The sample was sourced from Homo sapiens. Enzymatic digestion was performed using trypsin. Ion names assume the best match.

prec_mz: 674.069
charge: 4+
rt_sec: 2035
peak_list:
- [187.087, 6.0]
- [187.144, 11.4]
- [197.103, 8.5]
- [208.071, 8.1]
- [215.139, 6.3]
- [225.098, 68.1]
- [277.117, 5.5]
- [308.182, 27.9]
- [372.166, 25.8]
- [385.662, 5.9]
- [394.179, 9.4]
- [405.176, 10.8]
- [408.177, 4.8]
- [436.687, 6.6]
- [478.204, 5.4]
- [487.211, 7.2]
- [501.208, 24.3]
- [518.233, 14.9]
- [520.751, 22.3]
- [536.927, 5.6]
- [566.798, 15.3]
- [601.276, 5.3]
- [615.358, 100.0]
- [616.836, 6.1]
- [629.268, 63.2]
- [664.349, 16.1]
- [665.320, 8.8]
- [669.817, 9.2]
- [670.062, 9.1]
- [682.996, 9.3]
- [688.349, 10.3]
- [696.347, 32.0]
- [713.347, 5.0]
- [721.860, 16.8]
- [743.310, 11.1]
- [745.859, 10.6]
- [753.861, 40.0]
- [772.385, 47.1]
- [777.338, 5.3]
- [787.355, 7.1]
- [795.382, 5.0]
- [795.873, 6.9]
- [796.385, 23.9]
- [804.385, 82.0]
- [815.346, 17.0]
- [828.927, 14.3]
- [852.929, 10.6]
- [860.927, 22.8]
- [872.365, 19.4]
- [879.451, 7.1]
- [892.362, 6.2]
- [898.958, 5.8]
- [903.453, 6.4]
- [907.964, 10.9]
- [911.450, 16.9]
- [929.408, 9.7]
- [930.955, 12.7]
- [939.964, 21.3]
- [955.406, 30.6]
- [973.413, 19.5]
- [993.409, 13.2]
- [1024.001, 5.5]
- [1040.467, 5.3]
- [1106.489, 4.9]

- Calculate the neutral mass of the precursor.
  Mass (neutral) 2692.247 Da, computed as (m/z − 1.00728) × 4.

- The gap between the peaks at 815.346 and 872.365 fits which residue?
  The observed gap, 57.019, agrees with the residue mass of glycine (G), 57.021.

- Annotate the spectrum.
  615.358 is y5 | 308.182 is y5^2 | 566.798 is y9^2 | 696.347 is y11^2 | 753.861 is y12^2 | 804.385 is y13^2 | 860.927 is y14^2 | 911.450 is y15^2 | 939.964 is y16^2 | 225.098 is b2 | 372.166 is b3 | 501.208 is b4 | 629.268 is b5 | 815.346 is b6 | 408.177 is b6^2 | 872.365 is b7 | 436.687 is b7^2 | 973.413 is b8 | 487.211 is b8^2 | 664.349 is y11-64^2 | 721.860 is y12-64^2 | 772.385 is y13-64^2 | 795.382 is y13-18^2 | 795.873 is y13-17^2 | 828.927 is y14-64^2 | 879.451 is y15-64^2 | 907.964 is y16-64^2 | 930.955 is y16-18^2 | 1024.001 is y17-18^2 | 955.406 is b8-18 | 478.204 is b8-18^2 | 197.103 is a2 | 601.276 is a5 | 787.355 is a6 | 669.817 is p-17^4 | 187.144 is internal-TL-28 | 215.139 is internal-TL | 277.117 is internal-FE | 405.176 is internal-FEQ | 670.062 is p-17^4 isotope

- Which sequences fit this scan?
  1) SHFEQWGTLTDC[Carbamidomethyl]VVM[Oxidation]RDPNTKR - very strong, 99%

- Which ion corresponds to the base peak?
  m/z: 615.358 | Ion: y5 | Description: the last 5 residues (PNTKR), charge 1+

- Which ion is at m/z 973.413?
  The ion b8 gives the peak at m/z 973.413; it corresponds to the first 8 residues (SHFEQWGT), charge 1+.

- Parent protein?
  Heterogeneous nuclear ribonucleoprotein A1 (HNRNPA1, P09651), residues 32 to 53 (not unique: other genes encoding it, 2).